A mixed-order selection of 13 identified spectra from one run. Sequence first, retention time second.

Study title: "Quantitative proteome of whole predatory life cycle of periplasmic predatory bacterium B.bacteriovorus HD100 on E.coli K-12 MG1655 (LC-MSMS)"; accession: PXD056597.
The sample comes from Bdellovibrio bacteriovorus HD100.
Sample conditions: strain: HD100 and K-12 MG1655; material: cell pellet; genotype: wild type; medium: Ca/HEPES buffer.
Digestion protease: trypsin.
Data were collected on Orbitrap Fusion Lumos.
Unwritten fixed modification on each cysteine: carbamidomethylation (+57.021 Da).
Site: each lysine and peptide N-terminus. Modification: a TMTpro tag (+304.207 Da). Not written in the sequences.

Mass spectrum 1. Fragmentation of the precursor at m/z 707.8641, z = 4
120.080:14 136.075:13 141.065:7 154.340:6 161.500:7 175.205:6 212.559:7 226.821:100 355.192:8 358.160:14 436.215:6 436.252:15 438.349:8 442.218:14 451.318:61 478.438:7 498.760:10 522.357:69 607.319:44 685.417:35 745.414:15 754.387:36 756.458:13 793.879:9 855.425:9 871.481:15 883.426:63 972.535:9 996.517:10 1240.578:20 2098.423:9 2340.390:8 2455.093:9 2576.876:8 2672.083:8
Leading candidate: MGNFELEDLMTSALTDAYAK, 0.99
Identified fragments:
m/z 120.080: imm. F
m/z 136.075: imm. Y
m/z 358.160: internal LED
m/z 436.252: b1
m/z 451.318: y1
m/z 522.357: y2
m/z 607.319: b3
m/z 685.417: y3
m/z 754.387: b4
m/z 756.458: y4
m/z 871.481: y5
m/z 883.426: b5
m/z 972.535: y6
m/z 996.517: b6
m/z 1240.578: b8
Elution time: 94.3 minutes

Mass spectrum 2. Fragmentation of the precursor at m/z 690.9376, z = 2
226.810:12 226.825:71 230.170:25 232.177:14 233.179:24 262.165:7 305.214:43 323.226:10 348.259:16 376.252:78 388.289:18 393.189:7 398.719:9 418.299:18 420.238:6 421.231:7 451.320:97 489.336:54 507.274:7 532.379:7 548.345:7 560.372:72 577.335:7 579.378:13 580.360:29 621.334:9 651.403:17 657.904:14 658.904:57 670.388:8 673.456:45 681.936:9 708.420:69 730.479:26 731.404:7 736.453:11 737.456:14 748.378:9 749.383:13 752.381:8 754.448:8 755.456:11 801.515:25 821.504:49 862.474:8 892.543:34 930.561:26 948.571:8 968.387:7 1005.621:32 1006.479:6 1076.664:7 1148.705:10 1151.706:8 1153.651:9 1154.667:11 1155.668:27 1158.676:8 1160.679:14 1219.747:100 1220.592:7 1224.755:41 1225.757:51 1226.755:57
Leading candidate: ALALGAEK, 0.99
Identified fragments:
m/z 305.214: cleaved tag
m/z 348.259: a1
m/z 376.252: b1
m/z 451.320: y1
m/z 489.336: b2
m/z 532.379: a3
m/z 560.372: b3
m/z 580.360: y2
m/z 651.403: y3
m/z 673.456: b4
m/z 681.936: parent-H2O++
m/z 708.420: y4
m/z 730.479: b5
m/z 801.515: b6
m/z 821.504: y5
m/z 892.543: y6
m/z 930.561: b7
m/z 1005.621: y7
Elution time: 60.7 minutes

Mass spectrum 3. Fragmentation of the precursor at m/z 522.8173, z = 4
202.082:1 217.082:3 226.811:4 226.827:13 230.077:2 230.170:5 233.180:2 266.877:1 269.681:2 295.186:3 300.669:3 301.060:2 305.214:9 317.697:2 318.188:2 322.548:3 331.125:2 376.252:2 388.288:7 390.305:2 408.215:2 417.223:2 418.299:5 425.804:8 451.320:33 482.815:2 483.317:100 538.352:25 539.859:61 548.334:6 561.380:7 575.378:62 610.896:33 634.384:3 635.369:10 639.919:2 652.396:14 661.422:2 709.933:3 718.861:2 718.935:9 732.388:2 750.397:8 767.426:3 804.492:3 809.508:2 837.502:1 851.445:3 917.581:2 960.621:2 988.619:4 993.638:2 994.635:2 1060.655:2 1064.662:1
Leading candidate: IKDLAATDNSK, 0.99
Identified fragments:
m/z 202.082: internal NS
m/z 217.082: internal TD
m/z 230.077: internal DN
m/z 269.681: y2++
m/z 305.214: cleaved tag
m/z 317.697: y3-H2O++
m/z 318.188: y3-NH3++
m/z 331.125: internal TDN
m/z 390.305: a1
m/z 418.299: b1
m/z 425.804: b2++
m/z 451.320: y1
m/z 483.317: b3++
m/z 538.352: y2
m/z 539.859: b4++
m/z 548.334: internal KD
m/z 575.378: b5++
m/z 610.896: b6++
m/z 634.384: y3-H2O
m/z 635.369: y3-NH3
m/z 652.396: y3
m/z 661.422: b7++
m/z 709.933: b8-H2O++
m/z 718.935: b8++
m/z 750.397: y4-NH3
m/z 767.426: y4
m/z 851.445: y5-NH3
Elution time: 57.1 minutes

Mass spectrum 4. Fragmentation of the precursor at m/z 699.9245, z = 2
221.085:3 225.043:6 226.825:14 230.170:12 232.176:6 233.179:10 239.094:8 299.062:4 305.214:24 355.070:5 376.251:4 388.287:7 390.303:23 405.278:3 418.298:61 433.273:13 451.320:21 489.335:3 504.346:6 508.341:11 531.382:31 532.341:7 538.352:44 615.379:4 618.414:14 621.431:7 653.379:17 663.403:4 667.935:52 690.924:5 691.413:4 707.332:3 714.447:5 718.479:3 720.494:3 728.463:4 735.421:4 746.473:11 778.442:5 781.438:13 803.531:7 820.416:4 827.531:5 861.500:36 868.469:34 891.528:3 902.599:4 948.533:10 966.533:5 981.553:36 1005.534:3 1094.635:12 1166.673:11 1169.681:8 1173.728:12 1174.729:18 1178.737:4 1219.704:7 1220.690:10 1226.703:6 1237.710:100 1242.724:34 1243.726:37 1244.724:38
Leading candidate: ILSQDSK, 0.99
Identified fragments:
m/z 305.214: cleaved tag
m/z 390.303: a1
m/z 418.298: b1
m/z 451.320: y1
m/z 531.382: b2
m/z 538.352: y2
m/z 618.414: b3
m/z 653.379: y3
m/z 690.924: parent-H2O++
m/z 691.413: parent-NH3++
m/z 718.479: a4
m/z 728.463: b4-H2O
m/z 746.473: b4
m/z 781.438: y4
m/z 861.500: b5
m/z 868.469: y5
m/z 948.533: b6
m/z 981.553: y6
Elution time: 54.3 minutes

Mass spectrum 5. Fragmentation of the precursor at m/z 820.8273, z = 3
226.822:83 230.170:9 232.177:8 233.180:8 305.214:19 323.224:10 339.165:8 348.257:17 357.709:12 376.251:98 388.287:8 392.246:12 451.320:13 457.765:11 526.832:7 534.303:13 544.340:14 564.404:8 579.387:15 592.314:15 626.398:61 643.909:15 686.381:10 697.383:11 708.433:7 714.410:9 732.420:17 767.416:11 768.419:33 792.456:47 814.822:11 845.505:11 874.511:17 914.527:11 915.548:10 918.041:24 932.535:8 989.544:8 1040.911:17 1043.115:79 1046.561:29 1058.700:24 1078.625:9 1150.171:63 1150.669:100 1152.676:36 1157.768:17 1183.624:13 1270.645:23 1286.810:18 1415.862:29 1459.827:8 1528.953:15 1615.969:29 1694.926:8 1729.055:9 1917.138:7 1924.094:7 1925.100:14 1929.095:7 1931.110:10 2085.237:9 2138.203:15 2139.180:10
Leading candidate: APASTLSLEEVKPQIIR, 0.99
Identified fragments:
m/z 305.214: cleaved tag
m/z 348.257: a1
m/z 376.251: b1
m/z 544.340: b3
m/z 579.387: y7++
m/z 626.398: y5
m/z 643.909: y8++
m/z 708.433: y9++
m/z 714.410: b5-H2O
m/z 732.420: b5
m/z 814.822: parent-H2O+++
m/z 845.505: b6
m/z 914.527: b7-H2O
m/z 915.548: y13++
m/z 918.041: b12++
m/z 932.535: b7
m/z 1043.115: y16++
m/z 1058.700: y6
m/z 1078.625: b15-NH3++
m/z 1157.768: y7
m/z 1286.810: y8
m/z 1415.862: y9
m/z 1615.969: y11
m/z 1729.055: y12
m/z 1917.138: y14
m/z 2085.237: y16
Further peaks fit a co-eluting peptide: AASYAPTLISHGDQVLPYVR (3+, m/z 821.45): y4 534.303, b4 697.383, b5 768.419, y7 874.511, y8 989.544, y9 1046.561, y10 1183.624, y11 1270.645, y15 1694.926
Elution time: 75.8 minutes

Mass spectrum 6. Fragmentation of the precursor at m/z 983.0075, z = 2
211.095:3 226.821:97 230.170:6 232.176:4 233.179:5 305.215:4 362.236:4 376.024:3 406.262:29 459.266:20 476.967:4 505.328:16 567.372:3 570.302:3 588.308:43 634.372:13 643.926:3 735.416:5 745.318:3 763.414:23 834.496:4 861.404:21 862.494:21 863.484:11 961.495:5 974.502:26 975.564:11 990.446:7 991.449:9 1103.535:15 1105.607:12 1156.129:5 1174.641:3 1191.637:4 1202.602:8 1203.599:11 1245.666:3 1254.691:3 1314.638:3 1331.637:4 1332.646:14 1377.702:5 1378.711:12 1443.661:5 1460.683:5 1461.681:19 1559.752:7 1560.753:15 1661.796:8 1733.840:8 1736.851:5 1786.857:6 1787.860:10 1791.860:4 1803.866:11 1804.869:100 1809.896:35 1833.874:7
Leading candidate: TVEEVLESADEQGVR, 0.99
Identified fragments:
m/z 305.215: cleaved tag
m/z 406.262: b1
m/z 459.266: y4
m/z 505.328: b2
m/z 570.302: y5-H2O
m/z 588.308: y5
m/z 634.372: b3
m/z 735.416: a4
m/z 763.414: b4
m/z 861.404: y8
m/z 975.564: b6
m/z 990.446: y9
m/z 1103.535: y10
m/z 1191.637: b8
m/z 1202.602: y11
m/z 1203.599: y11 M+1
m/z 1331.637: y12
m/z 1377.702: b10
m/z 1443.661: y13-NH3
m/z 1460.683: y13
m/z 1559.752: y14
Elution time: 72.8 minutes

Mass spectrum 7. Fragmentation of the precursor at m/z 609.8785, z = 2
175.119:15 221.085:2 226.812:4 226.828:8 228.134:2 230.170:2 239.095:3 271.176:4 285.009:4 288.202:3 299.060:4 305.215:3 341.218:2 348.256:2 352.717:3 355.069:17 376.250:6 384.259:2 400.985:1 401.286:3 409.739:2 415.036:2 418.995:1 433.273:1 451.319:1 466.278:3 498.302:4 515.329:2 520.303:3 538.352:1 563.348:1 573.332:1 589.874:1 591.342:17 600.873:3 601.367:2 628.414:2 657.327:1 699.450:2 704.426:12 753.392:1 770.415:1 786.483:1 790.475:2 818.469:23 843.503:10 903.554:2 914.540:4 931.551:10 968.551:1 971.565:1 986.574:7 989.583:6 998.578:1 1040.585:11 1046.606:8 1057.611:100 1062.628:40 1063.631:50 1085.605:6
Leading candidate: AGSALNLIR, 0.99
Identified fragments:
m/z 175.119: y1
m/z 271.176: y2-NH3
m/z 288.202: y2
m/z 305.215: cleaved tag
m/z 341.218: internal LNL
m/z 348.256: a1
m/z 376.250: b1
m/z 384.259: y3-NH3
m/z 401.286: y3
m/z 433.273: b2
m/z 498.302: y4-NH3
m/z 515.329: y4
m/z 520.303: b3
m/z 563.348: a4
m/z 573.332: b4-H2O
m/z 591.342: b4
m/z 600.873: parent-H2O++
m/z 601.367: parent-NH3++
m/z 628.414: y5
m/z 699.450: y6
m/z 704.426: b5
m/z 786.483: y7
m/z 790.475: a6
m/z 818.469: b6
m/z 843.503: y8
m/z 903.554: a7
m/z 931.551: b7
Elution time: 65.1 minutes

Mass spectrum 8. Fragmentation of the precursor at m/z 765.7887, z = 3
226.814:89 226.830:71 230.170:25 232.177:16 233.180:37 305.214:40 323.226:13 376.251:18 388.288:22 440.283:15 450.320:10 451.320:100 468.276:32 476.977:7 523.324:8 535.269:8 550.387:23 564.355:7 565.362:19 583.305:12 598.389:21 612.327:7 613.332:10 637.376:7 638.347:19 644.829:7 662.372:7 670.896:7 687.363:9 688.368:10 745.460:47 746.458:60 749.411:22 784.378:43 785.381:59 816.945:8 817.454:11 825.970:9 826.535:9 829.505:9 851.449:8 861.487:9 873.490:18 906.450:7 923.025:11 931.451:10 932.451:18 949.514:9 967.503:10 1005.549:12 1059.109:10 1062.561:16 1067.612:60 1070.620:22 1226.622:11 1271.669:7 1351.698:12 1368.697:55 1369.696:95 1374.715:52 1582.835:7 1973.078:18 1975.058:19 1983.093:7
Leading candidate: AFDVNGKEYIVK, 0.99
Identified fragments:
m/z 305.214: cleaved tag
m/z 376.251: b1
m/z 451.320: y1
m/z 523.324: b2
m/z 550.387: y2
m/z 638.347: b3
m/z 670.896: b7++
m/z 816.945: b9++
m/z 817.454: b9++ M+1
m/z 826.535: y4
m/z 829.505: y9++
m/z 851.449: b5
m/z 873.490: b10++
m/z 923.025: b11++
Elution time: 69.7 minutes

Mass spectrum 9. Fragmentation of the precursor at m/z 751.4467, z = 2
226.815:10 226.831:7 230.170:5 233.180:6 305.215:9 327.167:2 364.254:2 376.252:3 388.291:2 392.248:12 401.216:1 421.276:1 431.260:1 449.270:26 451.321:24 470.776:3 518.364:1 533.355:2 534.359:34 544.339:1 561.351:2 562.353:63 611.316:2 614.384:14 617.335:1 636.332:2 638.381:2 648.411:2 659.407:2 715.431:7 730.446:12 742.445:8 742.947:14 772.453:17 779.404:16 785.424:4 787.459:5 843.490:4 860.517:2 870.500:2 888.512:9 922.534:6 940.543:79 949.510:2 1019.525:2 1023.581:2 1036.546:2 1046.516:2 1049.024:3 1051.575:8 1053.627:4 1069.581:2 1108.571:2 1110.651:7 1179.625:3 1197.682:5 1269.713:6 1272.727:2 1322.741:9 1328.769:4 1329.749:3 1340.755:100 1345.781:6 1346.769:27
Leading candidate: SGLPAGTYK, 0.99
Identified fragments:
m/z 305.215: cleaved tag
m/z 327.167: internal PAGT
m/z 364.254: a1
m/z 392.248: b1
m/z 421.276: a2
m/z 431.260: b2-H2O
m/z 449.270: b2
m/z 451.321: y1
m/z 470.776: y6++
m/z 534.359: a3
m/z 544.339: b3-H2O
m/z 562.353: b3
m/z 614.384: y2
m/z 659.407: b4
m/z 715.431: y3
m/z 730.446: b5
m/z 742.445: parent-H2O++
m/z 772.453: y4
m/z 787.459: b6
m/z 843.490: y5
m/z 860.517: a7
m/z 870.500: b7-H2O
m/z 888.512: b7
m/z 922.534: y6-H2O
m/z 940.543: y6
m/z 1023.581: a8
m/z 1051.575: b8
m/z 1053.627: y7
m/z 1110.651: y8
Elution time: 52.6 minutes

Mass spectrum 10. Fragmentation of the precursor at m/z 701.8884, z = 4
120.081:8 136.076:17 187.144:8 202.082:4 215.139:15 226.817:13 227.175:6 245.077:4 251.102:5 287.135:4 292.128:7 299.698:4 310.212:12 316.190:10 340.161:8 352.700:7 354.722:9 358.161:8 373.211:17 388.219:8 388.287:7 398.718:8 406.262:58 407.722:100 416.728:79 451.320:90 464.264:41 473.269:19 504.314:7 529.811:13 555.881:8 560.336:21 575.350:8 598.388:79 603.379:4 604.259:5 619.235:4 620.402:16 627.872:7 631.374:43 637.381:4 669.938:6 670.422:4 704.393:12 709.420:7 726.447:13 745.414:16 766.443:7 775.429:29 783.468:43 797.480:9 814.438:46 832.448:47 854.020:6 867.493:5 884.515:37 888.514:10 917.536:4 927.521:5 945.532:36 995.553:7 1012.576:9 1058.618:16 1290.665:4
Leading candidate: TPGANSLLLTIEDYQTGQFK, 0.99
Identified fragments:
m/z 120.081: imm. F
m/z 136.076: imm. Y
m/z 187.144: internal LT-CO
m/z 202.082: internal NS
m/z 215.139: internal LT
m/z 227.175: internal LL
m/z 245.077: internal ED
m/z 287.135: internal QTG
m/z 292.128: internal YQ
m/z 299.698: y2++
m/z 340.161: internal PGAN
m/z 358.161: internal IED
m/z 406.262: b1
m/z 451.320: y1
m/z 560.336: b3
m/z 598.388: y2
m/z 603.379: a4
m/z 631.374: b4
m/z 709.420: y3-NH3
m/z 726.447: y3
m/z 745.414: b5
m/z 766.443: y4-NH3
m/z 783.468: y4
m/z 814.438: b6-H2O
m/z 832.448: b6
m/z 867.493: y5-NH3
m/z 884.515: y5
m/z 917.536: a7
m/z 927.521: b7-H2O
m/z 945.532: b7
m/z 995.553: y6-NH3
m/z 1012.576: y6
m/z 1058.618: b8
m/z 1290.665: y8
Elution time: 88.6 minutes

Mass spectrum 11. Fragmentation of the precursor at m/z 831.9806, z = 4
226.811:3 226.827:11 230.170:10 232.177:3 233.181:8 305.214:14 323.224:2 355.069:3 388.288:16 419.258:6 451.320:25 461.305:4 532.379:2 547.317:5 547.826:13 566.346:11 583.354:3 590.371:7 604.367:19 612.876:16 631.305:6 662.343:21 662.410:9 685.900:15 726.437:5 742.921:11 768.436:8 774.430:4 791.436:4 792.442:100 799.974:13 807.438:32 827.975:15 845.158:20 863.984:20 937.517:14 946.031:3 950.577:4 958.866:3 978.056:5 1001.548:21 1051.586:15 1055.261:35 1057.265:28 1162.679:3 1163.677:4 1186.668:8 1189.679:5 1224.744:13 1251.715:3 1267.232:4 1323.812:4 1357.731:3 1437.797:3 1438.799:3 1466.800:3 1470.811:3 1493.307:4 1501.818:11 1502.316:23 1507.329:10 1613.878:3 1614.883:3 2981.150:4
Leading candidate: NQDKLYNEIFQVKPEDK, 0.99
Identified fragments:
m/z 305.214: cleaved tag
m/z 419.258: b1
m/z 451.320: y1
m/z 532.379: internal VK
m/z 547.317: b2
m/z 547.826: b4++
m/z 566.346: y2
m/z 604.367: b5++
m/z 612.876: y5++
m/z 662.343: b3
m/z 662.410: y6++
m/z 685.900: b6++
m/z 726.437: y7++
m/z 742.921: b7++
m/z 774.430: y4-H2O
m/z 792.442: y4
m/z 799.974: y8++
m/z 807.438: b8++
m/z 845.158: b13+++
m/z 863.984: b9++
m/z 937.517: b10++
m/z 958.866: b16+++
m/z 978.056: y11++
m/z 1001.548: b11++
m/z 1224.744: y5
m/z 1267.232: b13++
m/z 1323.812: y6
m/z 1437.797: b16++
m/z 1613.878: b8
m/z 1614.883: b8 M+1
Elution time: 75.7 minutes

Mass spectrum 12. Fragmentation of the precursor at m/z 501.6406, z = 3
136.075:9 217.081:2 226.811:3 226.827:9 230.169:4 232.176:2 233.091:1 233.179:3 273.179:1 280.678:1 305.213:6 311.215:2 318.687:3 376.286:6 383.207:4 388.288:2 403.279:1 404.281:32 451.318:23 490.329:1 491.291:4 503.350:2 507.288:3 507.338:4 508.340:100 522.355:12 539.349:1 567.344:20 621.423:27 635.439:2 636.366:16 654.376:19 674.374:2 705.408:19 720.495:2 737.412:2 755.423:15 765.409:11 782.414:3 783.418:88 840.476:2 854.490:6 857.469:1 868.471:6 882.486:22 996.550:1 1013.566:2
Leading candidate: VYSEVLGK, 0.99
Identified fragments:
m/z 136.075: imm. Y
m/z 217.081: internal SE
m/z 305.213: cleaved tag
m/z 311.215: y3++
m/z 376.286: a1
m/z 404.281: b1
m/z 451.318: y1
m/z 490.329: y2-H2O
m/z 508.340: y2
m/z 539.349: a2
m/z 567.344: b2
m/z 621.423: y3
m/z 636.366: b3-H2O
m/z 654.376: b3
m/z 720.495: y4
m/z 755.423: a4
m/z 765.409: b4-H2O
m/z 783.418: b4
m/z 854.490: a5
m/z 882.486: b5
Elution time: 68.0 minutes

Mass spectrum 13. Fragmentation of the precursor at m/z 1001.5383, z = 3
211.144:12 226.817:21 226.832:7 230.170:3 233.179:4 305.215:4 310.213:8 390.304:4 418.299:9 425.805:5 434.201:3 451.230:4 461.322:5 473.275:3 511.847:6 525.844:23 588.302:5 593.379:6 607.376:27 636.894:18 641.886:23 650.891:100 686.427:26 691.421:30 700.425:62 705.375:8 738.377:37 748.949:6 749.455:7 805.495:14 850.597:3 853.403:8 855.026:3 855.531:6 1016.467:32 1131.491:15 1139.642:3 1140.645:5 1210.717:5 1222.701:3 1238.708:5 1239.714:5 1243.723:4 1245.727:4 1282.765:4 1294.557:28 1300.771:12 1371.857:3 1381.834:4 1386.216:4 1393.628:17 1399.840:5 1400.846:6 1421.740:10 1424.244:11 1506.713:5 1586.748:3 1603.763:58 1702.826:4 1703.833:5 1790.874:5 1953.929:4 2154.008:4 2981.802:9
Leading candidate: LKAEYSVPIVYDYDTSVFER, 0.99
Identified fragments:
m/z 211.144: internal PI
m/z 305.215: cleaved tag
m/z 310.213: internal VPI
m/z 390.304: a1
m/z 418.299: b1
m/z 425.805: b2++
m/z 434.201: y3-NH3
m/z 451.230: y3
m/z 461.322: b3++
m/z 473.275: internal PIVY
m/z 525.844: b4++
m/z 588.302: internal PIVYD
m/z 607.376: b5++
m/z 641.886: b6-H2O++
m/z 650.891: b6++
m/z 691.421: b7-H2O++
m/z 700.425: b7++
m/z 738.377: y6
m/z 748.949: b8++
m/z 749.455: b8++ M+1
m/z 805.495: b9++
m/z 850.597: b2
m/z 853.403: y7
m/z 855.026: b10++
m/z 855.531: b10++ M+1
m/z 1016.467: y8
m/z 1131.491: y9
m/z 1282.765: b6-H2O
m/z 1294.557: y10
m/z 1300.771: b6
m/z 1371.857: a7
m/z 1381.834: b7-H2O
m/z 1393.628: y11
m/z 1399.840: b7
m/z 1400.846: b7 M+1
m/z 1506.713: y12
m/z 1586.748: y13-NH3
m/z 1603.763: y13
m/z 1702.826: y14
m/z 1703.833: y14 M+1
Elution time: 84.1 minutes